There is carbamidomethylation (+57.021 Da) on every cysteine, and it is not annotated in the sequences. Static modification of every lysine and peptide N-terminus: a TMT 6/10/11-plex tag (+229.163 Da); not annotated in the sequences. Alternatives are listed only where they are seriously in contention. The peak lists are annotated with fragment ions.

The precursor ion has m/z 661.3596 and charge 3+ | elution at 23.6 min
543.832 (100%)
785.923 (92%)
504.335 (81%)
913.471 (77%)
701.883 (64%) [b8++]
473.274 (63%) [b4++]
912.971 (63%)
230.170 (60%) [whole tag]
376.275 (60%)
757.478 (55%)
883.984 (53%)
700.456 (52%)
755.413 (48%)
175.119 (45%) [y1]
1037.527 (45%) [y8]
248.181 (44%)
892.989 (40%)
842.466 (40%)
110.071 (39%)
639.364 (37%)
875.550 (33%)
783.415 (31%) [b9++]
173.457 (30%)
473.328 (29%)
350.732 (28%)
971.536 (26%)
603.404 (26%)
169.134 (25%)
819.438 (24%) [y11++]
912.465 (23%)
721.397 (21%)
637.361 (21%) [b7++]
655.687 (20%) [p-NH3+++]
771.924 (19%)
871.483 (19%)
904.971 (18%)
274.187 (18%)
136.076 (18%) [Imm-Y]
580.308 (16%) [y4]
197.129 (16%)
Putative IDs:
1. N(deam)KQDSLQEYLER 0.98
PTMs: deamidation on N1
Calculated mass: 1981.0522 Da
Mass error: +2.4 ppm
Share of listed intensity explained: 25%
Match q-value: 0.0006
From protein: Thioredoxin domain-containing protein 3 (NME8, Q8N427)
Measured neutral mass: 1981.057 Da
Stretches of unproven order: K2-D4, S5-Q7, L10-E11

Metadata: Sample: Homo sapiens. Sample conditions: material: sperm from semen; clinical group: normal. Proteins were cut into peptides with trypsin. Mass spectrometer: Orbitrap Fusion. Fragmentation method: HCD.